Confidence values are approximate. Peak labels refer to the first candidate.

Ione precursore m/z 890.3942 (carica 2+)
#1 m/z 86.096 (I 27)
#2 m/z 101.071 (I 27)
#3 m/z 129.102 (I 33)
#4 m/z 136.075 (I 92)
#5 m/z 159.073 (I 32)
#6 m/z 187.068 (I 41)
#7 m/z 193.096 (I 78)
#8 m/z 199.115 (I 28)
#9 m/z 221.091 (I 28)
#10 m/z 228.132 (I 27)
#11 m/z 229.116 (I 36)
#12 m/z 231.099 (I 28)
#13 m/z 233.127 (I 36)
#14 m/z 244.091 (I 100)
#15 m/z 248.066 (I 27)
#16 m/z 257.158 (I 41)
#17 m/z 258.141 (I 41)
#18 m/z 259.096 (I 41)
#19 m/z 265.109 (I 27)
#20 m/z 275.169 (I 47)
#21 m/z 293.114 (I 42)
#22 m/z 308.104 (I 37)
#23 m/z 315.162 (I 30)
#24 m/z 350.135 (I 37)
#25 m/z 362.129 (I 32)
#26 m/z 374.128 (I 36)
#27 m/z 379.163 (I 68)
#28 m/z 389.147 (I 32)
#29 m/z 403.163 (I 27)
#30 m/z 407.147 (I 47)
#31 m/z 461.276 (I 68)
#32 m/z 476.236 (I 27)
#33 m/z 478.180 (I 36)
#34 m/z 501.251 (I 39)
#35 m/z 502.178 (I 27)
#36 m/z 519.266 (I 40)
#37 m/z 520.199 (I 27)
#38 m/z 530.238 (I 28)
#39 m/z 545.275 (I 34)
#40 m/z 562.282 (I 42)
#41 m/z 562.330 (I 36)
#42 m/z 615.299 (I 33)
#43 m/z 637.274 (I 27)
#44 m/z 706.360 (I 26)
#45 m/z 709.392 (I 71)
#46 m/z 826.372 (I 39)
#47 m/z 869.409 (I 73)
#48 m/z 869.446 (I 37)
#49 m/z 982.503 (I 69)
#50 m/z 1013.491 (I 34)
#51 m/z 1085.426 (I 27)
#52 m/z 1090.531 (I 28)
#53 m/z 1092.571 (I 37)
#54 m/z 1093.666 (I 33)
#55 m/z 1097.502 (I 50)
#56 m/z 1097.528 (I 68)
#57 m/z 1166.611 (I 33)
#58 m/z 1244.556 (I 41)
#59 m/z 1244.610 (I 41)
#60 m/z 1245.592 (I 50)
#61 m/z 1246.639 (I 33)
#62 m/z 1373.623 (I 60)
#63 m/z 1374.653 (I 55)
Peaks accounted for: 86.096 = imm L/I; 101.071 = imm Q; 129.102 = y1-H2O; 136.075 = imm Y; 187.068 = b2; 244.091 = b3; 257.158 = y2-H2O; 258.141 = y2-NH3; 275.169 = y2; 350.135 = int. GYE; 389.147 = b4-H2O; 461.276 = y4; 562.330 = y5; 709.392 = y6; 869.409 = y7; 982.503 = y8; 1097.528 = y9; 1244.610 = y10; 1373.623 = y11
Proposed peptides:
1) DAGYEFDIC(cam)FTSVQK (confidence 99%)
PTMs: carbamidomethylation on C9
Formula: C79H114N18O27S
Matched intensity: 39%
Bonds covered: 11 of 14
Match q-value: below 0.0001
Source protein: Phosphoglycerate mutase 1 (PGAM1, P18669)
Organism: Homo sapiens
Precursor neutral mass: 1778.774 Da

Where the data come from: The biological material was derived from Homo sapiens. Conditions of this sample: material: induced pluripotent stem cells; strain: 32R1-P32. The digesting enzyme was trypsin. Instrument | TripleTOF 5600.